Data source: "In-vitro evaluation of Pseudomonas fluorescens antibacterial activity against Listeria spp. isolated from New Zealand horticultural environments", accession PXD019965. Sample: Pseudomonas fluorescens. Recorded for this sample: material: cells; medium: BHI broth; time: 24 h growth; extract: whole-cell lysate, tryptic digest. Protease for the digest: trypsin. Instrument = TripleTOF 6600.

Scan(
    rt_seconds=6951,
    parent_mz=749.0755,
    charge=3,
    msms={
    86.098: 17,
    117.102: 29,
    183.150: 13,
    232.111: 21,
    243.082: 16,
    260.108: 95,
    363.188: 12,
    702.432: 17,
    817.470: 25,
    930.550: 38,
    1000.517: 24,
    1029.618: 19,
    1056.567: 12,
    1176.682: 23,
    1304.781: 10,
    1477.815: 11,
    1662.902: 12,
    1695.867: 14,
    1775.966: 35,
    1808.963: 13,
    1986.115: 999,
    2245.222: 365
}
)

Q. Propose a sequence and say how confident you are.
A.
* VC(cam)PILNDEKFVLDLLLSEK (confidence 0.99)

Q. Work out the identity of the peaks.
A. L/I immonium 86.098; a2 232.111; b2 260.108; y3 363.188; y6 702.432; y7 817.470; y8 930.550; y9 1029.618; y10 1176.682; y11 1304.781; y14 1662.902; y15 1775.966; y17 1986.115; parent 2245.222

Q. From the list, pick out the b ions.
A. b2.